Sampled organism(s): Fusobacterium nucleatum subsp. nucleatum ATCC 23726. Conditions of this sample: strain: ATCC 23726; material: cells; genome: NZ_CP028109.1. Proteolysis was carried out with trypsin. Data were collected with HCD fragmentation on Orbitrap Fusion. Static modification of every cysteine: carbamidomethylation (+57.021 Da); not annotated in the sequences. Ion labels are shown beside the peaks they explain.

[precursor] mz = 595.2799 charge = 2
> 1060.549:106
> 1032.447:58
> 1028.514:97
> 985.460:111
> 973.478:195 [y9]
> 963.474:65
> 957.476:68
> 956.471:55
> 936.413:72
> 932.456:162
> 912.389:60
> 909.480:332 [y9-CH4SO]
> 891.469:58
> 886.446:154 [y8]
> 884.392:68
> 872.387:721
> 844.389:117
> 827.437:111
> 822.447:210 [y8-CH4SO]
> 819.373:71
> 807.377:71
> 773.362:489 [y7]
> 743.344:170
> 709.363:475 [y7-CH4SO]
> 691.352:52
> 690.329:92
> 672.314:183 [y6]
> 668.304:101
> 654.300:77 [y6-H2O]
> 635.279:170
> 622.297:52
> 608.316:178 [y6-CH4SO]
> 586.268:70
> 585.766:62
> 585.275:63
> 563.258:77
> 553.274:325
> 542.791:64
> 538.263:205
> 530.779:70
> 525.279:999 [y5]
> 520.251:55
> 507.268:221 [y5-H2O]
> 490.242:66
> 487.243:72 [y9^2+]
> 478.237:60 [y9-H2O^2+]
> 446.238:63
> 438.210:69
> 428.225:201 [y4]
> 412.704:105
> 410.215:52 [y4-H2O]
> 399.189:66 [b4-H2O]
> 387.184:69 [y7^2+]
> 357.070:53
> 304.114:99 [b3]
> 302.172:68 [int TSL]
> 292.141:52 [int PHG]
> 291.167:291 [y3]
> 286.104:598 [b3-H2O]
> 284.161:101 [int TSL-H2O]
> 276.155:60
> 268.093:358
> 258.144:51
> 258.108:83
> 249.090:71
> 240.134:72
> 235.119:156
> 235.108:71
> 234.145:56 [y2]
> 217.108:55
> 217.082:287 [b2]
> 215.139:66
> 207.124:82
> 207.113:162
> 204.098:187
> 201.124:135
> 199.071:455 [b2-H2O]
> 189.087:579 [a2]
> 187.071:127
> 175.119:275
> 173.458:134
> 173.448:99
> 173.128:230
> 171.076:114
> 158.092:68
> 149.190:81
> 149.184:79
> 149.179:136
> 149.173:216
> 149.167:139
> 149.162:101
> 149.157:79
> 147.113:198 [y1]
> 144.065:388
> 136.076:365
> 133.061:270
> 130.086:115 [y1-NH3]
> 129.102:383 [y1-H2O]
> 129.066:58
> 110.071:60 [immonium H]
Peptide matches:
* DTSLTM[Oxidation]PHGSK - very high, 99%
Molecular formula: C48H80N14O19S | Theoretical neutral mass: 1188.5445 Da | Mass error: +0.6 ppm | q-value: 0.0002 | Protein match: DNA-directed RNA polymerase subunit beta (rpoB, Q8RHI6) | Observed mass: 1188.545 Da | Order not fixed by the main ion series: D1-T2